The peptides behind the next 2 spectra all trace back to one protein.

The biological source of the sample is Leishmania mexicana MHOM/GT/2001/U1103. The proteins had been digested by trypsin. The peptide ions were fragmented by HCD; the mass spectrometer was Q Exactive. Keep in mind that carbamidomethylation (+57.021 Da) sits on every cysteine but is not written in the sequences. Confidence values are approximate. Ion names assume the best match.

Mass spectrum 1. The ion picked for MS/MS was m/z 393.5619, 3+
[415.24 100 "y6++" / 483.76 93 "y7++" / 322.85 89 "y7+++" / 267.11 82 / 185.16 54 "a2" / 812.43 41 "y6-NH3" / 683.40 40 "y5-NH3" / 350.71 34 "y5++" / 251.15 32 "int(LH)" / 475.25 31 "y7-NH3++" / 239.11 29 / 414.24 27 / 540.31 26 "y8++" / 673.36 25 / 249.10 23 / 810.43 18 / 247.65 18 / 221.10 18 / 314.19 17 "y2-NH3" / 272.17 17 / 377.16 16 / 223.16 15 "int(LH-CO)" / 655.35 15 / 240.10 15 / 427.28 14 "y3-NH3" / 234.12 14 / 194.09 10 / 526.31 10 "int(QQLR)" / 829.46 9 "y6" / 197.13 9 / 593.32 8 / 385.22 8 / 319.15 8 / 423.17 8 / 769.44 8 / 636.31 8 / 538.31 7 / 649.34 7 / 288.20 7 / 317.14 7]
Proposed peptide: VLHEQQLRR 0.99

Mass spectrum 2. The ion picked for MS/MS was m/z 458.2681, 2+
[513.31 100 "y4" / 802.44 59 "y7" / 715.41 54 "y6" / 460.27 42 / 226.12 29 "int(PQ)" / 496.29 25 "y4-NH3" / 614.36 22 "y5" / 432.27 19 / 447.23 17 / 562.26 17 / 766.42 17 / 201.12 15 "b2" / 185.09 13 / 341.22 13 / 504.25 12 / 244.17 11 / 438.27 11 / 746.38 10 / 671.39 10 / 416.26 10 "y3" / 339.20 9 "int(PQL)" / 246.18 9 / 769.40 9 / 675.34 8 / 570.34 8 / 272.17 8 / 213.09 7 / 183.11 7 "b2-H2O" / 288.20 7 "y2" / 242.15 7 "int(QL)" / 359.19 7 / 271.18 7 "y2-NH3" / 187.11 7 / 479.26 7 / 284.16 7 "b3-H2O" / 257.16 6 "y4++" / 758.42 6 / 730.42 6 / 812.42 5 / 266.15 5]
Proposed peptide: LSTTPQLR 0.99

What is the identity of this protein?
Uncharacterized protein (LMXM_27_1790, E9AZ79).

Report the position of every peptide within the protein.
LSTTPQLR (536-543), VLHEQQLRR (616-624).

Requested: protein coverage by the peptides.
2% of the sequence (17 out of 841 residues).